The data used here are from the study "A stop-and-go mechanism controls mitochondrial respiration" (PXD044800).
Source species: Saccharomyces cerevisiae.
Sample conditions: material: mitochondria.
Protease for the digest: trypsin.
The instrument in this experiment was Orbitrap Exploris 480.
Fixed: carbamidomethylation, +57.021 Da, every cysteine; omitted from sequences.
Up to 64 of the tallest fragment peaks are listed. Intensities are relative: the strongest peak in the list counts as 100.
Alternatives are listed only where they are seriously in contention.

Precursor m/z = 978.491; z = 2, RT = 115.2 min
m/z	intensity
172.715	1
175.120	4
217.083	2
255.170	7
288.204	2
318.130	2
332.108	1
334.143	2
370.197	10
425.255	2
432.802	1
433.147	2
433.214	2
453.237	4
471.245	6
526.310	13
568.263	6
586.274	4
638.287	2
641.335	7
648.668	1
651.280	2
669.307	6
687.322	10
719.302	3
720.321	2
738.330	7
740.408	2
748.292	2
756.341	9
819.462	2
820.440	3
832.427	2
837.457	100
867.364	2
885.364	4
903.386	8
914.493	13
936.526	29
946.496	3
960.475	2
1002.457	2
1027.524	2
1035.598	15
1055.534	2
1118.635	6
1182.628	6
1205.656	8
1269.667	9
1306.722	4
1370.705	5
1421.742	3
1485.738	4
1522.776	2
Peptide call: [Formyl]-LLDTDTSM[Oxidation]VVPVDTHIR, probability 85%; another sequence or form, probability 15%
Modified residues: formylation on the N-terminus and oxidation on M8
Chemical formula: C83H138N22O30S
Calculated monoisotopic mass: 1954.9670 Da
Cleavages seen: 15 of 16
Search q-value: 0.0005
Stretches of unproven order: L1-L2
What each peak is: 837.457 -> y7 | 936.526 -> y8 | 1035.598 -> y9 | 526.310 -> y4 | 370.197 -> b3 | 687.322 -> b6 | 756.341 -> b7-H2O | 1269.667 -> y11 | 903.386 -> b8-H2O | 641.335 -> y5 | 255.170 -> b2 | 669.307 -> b6-H2O | 471.245 -> b4 | 1118.635 -> y10-CH4SO | 568.263 -> b5-H2O | 1182.628 -> y10 | 1370.705 -> y12 | 1485.738 -> y13 | 175.120 -> y1 | 586.274 -> b5 | 453.237 -> b4-H2O | 820.440 -> y7-NH3 | 1421.742 -> y13-CH4SO | 946.496 -> precursor-CH4SO++ | 217.083 -> int. DT | 288.204 -> y2 | 334.143 -> int. SM[Oxidation]V | 318.130 -> int. TDT | 1002.457 -> b9-H2O | 425.255 -> y3 | 433.214 -> int. SM[Oxidation]VV | 740.408 -> y6 | 332.108 -> int. DTD